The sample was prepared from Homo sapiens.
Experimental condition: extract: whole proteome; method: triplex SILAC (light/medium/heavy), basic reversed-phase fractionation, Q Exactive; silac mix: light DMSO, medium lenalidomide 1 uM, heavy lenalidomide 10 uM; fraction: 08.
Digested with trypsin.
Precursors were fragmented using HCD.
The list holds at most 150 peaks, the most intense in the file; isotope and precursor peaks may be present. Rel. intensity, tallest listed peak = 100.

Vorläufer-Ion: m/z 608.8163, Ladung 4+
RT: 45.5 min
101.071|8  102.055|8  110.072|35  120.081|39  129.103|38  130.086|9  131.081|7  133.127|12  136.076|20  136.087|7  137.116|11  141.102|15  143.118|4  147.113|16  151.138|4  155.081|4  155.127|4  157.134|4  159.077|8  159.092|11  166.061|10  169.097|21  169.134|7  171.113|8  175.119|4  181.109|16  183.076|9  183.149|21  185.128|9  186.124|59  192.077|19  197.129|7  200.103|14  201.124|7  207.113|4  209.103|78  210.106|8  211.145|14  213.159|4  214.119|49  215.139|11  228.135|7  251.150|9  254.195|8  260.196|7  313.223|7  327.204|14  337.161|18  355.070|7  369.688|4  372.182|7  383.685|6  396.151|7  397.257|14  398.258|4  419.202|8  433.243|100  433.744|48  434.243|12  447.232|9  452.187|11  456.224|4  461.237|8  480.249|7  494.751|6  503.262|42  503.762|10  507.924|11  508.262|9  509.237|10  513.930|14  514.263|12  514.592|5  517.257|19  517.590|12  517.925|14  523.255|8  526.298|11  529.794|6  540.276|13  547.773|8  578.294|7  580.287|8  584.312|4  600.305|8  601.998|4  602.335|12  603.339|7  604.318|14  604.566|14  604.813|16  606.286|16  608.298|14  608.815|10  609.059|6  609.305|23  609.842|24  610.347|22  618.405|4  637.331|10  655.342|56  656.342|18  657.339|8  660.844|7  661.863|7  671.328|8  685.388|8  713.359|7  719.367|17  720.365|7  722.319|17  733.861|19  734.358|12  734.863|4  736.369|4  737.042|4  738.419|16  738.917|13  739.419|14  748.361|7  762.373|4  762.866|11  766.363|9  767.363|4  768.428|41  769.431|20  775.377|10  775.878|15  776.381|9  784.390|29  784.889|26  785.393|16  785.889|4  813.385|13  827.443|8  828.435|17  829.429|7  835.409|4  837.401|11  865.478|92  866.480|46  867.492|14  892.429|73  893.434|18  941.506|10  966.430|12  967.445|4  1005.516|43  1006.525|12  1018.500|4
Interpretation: AHQDKWAEKPAFGTPLEEHLK
Confidence in the match: 99%
Modified residues: none | Chemical formula: C111H166N30O32 | Theoretical neutral mass: 2431.2284 Da | Mass error: +3.1 ppm | Matched intensity: 54% | From protein: Rho GTPase-activating protein 17 (ARHGAP17, Q68EM7) | Protein positions: 239-259 | Species: Homo sapiens
Explained peaks: 147.113 y1 | 260.196 y2 | 397.257 y3 | 526.298 y4 | 655.342 y5 | 768.428 y6 | 865.478 y7 | 433.243 y7++ | 209.103 b2 | 337.161 b3 | 452.187 b4 | 580.287 b5 | 766.363 b6 | 383.685 b6++ | 837.401 b7 | 419.202 b7++ | 547.773 b9++ | 733.861 b13++ | 784.390 b14++ | 523.255 b14+++ | 1018.500 b18++ | 129.103 y1-H2O | 130.086 y1-NH3 | 637.331 y5-H2O | 660.844 y12-H2O++ | 748.361 b6-H2O | 775.377 b14-H2O++ | 775.878 b14-NH3++ | 181.109 a2 | 604.318 prec-H2O++++ | 604.566 prec-NH3++++ | 608.815 prec++++ | 131.081 internal GT-CO | 141.102 internal PA-CO | 159.077 internal GT | 169.097 internal PA | 183.149 internal PL-CO | 211.145 internal PL | 251.150 internal HL | 396.151 internal EEH | 509.237 internal LEEH | 606.286 internal PLEEH | 719.367 internal PLEEHL | 101.071 imm. Q | 102.055 imm. E | 110.072 imm. H | 120.081 imm. F | 159.092 imm. W | 210.106 b2 M+1 | 398.258 y3 M+1 | 433.744 y7++ M+1 | 434.243 y7++ M+2 | 604.813 prec-NH3++++ M+1 | 656.342 y5 M+1 | 720.365 internal PLEEHL M+1 | 734.358 b13++ M+1 | 734.863 b13++ M+2 | 767.363 b6 M+1 | 769.431 y6 M+1 | 776.381 b14-NH3++ M+1 | 784.889 b14++ M+1 | 785.393 b14++ M+2 | 785.889 b14++ M+3 | 866.480 y7 M+1